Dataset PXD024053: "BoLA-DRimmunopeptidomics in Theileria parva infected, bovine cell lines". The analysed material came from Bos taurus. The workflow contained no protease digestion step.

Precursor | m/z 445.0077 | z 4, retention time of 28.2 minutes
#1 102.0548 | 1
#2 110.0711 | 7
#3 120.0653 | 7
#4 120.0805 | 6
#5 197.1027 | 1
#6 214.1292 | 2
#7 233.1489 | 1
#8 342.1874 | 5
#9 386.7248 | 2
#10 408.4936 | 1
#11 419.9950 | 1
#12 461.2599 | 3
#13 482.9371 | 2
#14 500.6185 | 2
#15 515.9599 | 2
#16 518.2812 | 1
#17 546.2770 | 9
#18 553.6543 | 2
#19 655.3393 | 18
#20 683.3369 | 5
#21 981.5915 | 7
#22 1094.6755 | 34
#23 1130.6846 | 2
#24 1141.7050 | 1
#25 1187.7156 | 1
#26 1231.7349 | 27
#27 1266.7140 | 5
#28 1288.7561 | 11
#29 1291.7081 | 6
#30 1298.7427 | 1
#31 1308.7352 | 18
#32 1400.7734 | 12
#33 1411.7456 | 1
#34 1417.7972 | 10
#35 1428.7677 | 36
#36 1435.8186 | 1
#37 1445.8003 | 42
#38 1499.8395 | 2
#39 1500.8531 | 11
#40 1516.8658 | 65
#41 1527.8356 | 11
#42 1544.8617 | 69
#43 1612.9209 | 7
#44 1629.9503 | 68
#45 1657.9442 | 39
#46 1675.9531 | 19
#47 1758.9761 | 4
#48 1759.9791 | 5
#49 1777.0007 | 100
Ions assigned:
mz,ion
102.0548,y1-H2O
110.0711,immonium H
120.0653,y1
120.0805,immonium F
197.1027,b2-NH3
214.1292,b2
233.1489,y2
342.1874,b3
518.2812,b9-H2O^2+
546.2770,b5
655.3393,a6
683.3369,b6
981.5915,y8
1094.6755,y9
1231.7349,y10
1288.7561,y11
1291.7081,b11-NH3
1308.7352,b11
1417.7972,a12
1428.7677,b12-NH3
1435.8186,y12
1445.8003,b12
1516.8658,a13
1527.8356,b13-NH3
1544.8617,b13
1629.9503,a14
1657.9442,b14
1777.0007,prec
Candidate peptides:
1. GRQFGHLTRVRHVIT (near certain, 99%)
Modifications: none
Elemental formula: C78H129N29O19
Error: -0.1 ppm
Bonds covered: 10 of 14
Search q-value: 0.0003
Residues whose order the peaks leave open: G1-R2, T8-R11